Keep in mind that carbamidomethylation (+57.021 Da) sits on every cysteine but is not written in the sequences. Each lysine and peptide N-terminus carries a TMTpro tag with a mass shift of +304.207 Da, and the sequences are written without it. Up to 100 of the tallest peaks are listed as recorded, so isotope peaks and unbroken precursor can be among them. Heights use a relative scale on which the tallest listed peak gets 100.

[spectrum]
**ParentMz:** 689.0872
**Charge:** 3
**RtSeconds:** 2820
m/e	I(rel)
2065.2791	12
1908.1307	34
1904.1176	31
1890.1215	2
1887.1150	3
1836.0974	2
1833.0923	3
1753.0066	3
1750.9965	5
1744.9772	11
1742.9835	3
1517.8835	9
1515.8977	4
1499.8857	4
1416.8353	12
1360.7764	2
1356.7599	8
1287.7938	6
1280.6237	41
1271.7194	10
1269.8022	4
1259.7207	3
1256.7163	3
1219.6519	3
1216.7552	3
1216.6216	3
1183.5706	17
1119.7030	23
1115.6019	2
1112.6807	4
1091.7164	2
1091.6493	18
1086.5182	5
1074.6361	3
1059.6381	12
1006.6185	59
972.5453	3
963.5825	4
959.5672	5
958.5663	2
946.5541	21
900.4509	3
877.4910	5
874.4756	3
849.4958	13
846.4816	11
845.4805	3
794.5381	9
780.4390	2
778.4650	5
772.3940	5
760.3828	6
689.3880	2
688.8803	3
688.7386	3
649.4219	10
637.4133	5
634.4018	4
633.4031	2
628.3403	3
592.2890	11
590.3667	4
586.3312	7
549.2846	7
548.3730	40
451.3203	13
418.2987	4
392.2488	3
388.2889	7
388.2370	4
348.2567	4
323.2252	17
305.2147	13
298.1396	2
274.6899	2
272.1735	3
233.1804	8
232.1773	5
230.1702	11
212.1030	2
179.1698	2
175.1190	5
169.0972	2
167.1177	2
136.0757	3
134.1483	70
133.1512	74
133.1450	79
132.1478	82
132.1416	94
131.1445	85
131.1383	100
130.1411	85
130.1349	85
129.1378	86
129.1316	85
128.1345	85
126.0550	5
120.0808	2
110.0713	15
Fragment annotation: [(451.3203, "y1"), (548.3730, "y2"), (274.6899, "y2^2"), (649.4219, "y3"), (778.4650, "y4"), (849.4958, "y5"), (946.5541, "y6"), (1059.6381, "y7"), (1271.7194, "y9"), (794.5381, "b2"), (1006.6185, "b4"), (1119.7030, "b5"), (1216.7552, "b6"), (1287.7938, "b7"), (1416.8353, "b8"), (1517.8835, "b9"), (1499.8857, "b9-H2O"), (298.1396, "PAE internal"), (305.2147, "whole tag"), (128.1345, "tag reporter"), (129.1316, "tag reporter"), (129.1378, "tag reporter"), (130.1349, "tag reporter"), (130.1411, "tag reporter"), (131.1383, "tag reporter"), (131.1445, "tag reporter"), (132.1416, "tag reporter"), (132.1478, "tag reporter"), (133.1450, "tag reporter"), (133.1512, "tag reporter"), (134.1483, "tag reporter")]
Likeliest peptide: GKPDLPAETPK [very strong, 99%]
Molecular formula: C75[13C]21H160N16[15N]6O26 | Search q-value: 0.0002 | Stretches of unproven order: G1-K2, P3-D4

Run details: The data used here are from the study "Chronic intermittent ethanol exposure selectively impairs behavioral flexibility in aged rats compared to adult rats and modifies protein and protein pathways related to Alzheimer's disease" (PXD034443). Taxonomy: Rattus norvegicus. Sample details: material: hippocampus; time: aged (70 weeks old at start); tmt mix: ethanol gavage and water gavage rats; fraction: 6. The peptides result from digestion with trypsin. The instrument in this experiment was Q Exactive HF.